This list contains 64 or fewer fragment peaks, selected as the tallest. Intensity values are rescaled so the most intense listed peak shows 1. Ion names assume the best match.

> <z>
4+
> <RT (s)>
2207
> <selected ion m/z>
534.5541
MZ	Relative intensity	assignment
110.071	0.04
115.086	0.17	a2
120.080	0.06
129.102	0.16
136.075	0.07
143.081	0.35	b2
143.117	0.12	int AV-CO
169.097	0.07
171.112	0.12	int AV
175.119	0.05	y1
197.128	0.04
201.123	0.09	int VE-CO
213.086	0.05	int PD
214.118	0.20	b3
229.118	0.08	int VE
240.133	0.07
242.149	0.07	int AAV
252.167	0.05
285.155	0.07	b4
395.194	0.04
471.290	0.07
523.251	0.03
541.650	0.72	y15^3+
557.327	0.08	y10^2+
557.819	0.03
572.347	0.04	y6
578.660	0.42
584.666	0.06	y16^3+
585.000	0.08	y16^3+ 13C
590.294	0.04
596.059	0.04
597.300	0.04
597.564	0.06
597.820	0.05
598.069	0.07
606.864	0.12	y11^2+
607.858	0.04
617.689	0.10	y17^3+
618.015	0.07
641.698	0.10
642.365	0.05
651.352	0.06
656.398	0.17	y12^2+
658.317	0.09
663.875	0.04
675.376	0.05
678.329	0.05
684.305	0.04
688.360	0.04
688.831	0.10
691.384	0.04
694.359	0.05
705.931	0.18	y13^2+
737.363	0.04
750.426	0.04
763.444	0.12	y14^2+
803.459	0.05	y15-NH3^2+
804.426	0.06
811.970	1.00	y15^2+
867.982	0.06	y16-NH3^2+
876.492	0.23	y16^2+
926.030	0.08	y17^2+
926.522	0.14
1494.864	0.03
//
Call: AAAAVEPDVVVKRQEALAAAR, high, 99%
PTMs: none; Monoisotopic mass: 2134.1859 Da; Precursor mass error: +0.7 ppm; Explained intensity: 64%; Bonds covered: 12 of 20; From protein: Selenoprotein S (SELENOS, Q9BQE4); Protein positions: 66-86; Protein's organism: Homo sapiens; Measured neutral mass: 2134.187 Da; Order not fixed by the main ion series: K12-E15, A16-A20

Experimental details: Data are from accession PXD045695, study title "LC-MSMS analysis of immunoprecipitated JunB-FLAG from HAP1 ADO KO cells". Organism: Homo sapiens. Experimental condition: strain: HAP1; material: cells; genotype: ADO knockout, transfected with JUNB-FLAG plasmid; health: chronic myelogenous leukemia derived cell line; treatment: non-targeting control siRNA; dose: 25 nM siRNA; medium: IMDM; extract: JUNB-FLAG immunoprecipitation (Flag-Trap), Arg-C digest. The peptide ions were fragmented by HCD; the mass spectrometer was Orbitrap Eclipse.